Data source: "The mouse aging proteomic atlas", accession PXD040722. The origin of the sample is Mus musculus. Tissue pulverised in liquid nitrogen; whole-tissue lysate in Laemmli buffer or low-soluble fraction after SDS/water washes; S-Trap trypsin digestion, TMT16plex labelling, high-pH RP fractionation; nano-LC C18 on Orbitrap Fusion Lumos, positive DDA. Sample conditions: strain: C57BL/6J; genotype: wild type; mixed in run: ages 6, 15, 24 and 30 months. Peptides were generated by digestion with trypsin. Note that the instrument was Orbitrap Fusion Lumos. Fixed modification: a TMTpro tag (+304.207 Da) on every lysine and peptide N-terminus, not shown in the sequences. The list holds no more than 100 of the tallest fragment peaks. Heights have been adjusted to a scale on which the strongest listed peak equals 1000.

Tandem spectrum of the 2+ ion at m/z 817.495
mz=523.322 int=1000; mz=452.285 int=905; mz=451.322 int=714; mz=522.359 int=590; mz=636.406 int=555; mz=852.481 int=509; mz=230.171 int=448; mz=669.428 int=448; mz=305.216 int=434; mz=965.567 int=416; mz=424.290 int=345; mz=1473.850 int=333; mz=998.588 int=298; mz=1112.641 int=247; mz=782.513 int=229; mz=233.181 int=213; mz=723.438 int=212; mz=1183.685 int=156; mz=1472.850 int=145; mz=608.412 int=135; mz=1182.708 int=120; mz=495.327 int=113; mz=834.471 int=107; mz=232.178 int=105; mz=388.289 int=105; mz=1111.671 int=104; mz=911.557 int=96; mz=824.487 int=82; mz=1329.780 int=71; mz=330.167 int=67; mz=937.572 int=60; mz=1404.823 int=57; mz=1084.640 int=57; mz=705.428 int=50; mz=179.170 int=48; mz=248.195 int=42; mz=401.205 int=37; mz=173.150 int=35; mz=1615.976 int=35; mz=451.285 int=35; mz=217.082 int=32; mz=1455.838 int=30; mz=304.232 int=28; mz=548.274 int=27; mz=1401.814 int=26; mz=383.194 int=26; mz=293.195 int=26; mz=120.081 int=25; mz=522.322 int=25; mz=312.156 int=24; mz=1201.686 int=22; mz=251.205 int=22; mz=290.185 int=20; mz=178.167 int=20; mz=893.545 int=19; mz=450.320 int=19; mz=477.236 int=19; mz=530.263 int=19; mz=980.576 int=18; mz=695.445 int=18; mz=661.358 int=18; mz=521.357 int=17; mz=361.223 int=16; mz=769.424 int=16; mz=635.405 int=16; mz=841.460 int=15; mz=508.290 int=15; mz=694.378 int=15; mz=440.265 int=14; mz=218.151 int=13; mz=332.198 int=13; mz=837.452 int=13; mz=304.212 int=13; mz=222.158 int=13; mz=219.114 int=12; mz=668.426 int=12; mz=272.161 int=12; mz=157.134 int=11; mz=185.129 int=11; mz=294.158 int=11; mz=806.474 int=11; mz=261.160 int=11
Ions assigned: {"b(2)": 523.322, "b(1)": 452.285, "y(1)": 451.322, "y(2)": 522.359, "b(3)": 636.406, "b(5)": 852.481, "y(3)": 669.428, "tag ion": 305.216, "b(6)": 965.567, "a(1)": 424.290, "y(6)": 998.588, "b(7)": 1112.641, "y(4)": 782.513, "b(4)": 723.438, "a(3)": 608.412, "y(8)": 1182.708, "a(2)": 495.327, "b(5)-H2O": 834.471, "y(7)": 1111.671, "y(5)": 911.557, "a(5)": 824.487, "internal-ISE": 330.167, "a(6)": 937.572, "a(7)": 1084.640, "b(4)-H2O": 705.428, "internal-AISE": 401.205, "internal-SE": 217.082, "imm F": 120.081, "internal-ISE-H2O": 312.156, "y(5)-H2O": 893.545, "internal-SELF": 477.236, "y(6)-H2O": 980.576, "a(4)": 695.445, "internal-LFA": 332.198, "internal-FA": 219.114, "internal-AIS": 272.161, "internal-AI-CO": 157.134, "internal-AI": 185.129, "internal-LF": 261.160}
Ranking:
1. FAISELFAK 0.99
Mods: only the fixed ones
Molecular formula: C66[13C]14H126N12[15N]4O19
Calculated monoisotopic mass: 1632.9736 Da
Matched intensity: 78%
Backbone bonds with an ion: 8 of 8
Protein: Nucleolin (Ncl, P09405)
Position in protein: 327-335
Species: Mus musculus
Observed mass: 1632.975 Da
Stretches of unproven order: none